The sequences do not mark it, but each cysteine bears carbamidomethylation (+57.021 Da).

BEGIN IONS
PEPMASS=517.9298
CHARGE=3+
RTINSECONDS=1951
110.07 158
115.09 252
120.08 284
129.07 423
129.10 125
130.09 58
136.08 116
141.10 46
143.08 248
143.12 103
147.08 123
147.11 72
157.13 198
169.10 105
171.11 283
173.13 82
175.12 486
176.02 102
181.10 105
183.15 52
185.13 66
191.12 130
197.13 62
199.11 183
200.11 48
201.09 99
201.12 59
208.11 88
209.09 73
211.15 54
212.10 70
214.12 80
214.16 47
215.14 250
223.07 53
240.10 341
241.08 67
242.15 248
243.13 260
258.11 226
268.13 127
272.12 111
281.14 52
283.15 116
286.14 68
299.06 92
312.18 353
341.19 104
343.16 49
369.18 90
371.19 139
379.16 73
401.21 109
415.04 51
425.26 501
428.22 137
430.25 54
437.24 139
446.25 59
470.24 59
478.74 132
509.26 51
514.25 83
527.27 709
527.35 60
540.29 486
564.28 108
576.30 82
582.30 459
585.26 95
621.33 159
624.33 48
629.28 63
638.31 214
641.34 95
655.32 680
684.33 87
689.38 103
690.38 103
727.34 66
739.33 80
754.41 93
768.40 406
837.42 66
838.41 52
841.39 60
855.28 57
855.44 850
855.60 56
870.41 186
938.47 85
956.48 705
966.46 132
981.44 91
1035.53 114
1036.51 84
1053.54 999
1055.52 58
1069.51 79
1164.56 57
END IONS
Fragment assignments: {"imm(H)": 110.07, "b2": 129.07, "int AI-CO": 157.13, "int PT-CO": 171.11, "int SL-CO": 173.13, "y1": 175.12, "int PT-H2O": 181.10, "int AI": 185.13, "int PT": 199.11, "int SL": 201.12, "a3": 214.16, "int IE-CO": 215.14, "int EQ-H2O": 240.10, "b3": 242.15, "int IE": 243.13, "int EQ": 258.11, "int PTS-H2O": 268.13, "int PTS": 286.14, "y2": 312.18, "b4": 371.19, "y3": 425.26, "y7^2": 428.22, "y8^2": 478.74, "int PTSLD": 514.25, "y9^2": 527.27, "y4": 540.29, "y10-H2O^2": 582.30, "int PTSLDD": 629.28, "y5": 655.32, "y6": 768.40, "y7-H2O": 837.42, "y7-NH3": 838.41, "y7": 855.44, "y8-H2O": 938.47, "y8": 956.48, "y9-H2O": 1035.53, "y9-NH3": 1036.51, "y9": 1053.54, "y10-NH3": 1164.56}
Call: GAIEQPTSLDDLHR
How sure: confident
Alternative assignments: none in contention
Formula: C65H106N20O24 | Monoisotopic mass: 1550.7689 Da | Bonds covered: 12 of 13 | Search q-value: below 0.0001 | Measured neutral mass: 1550.768 Da | Residues whose order the peaks leave open: G1-A2

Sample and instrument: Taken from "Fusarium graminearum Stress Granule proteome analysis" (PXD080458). Sample species: Fusarium graminearum. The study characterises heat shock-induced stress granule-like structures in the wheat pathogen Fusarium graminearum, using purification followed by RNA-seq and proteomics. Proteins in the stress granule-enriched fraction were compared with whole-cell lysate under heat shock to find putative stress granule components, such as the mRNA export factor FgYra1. Sample conditions: extract: stress granule-enriched fraction. The protease used was trypsin. The instrument used was Q Exactive.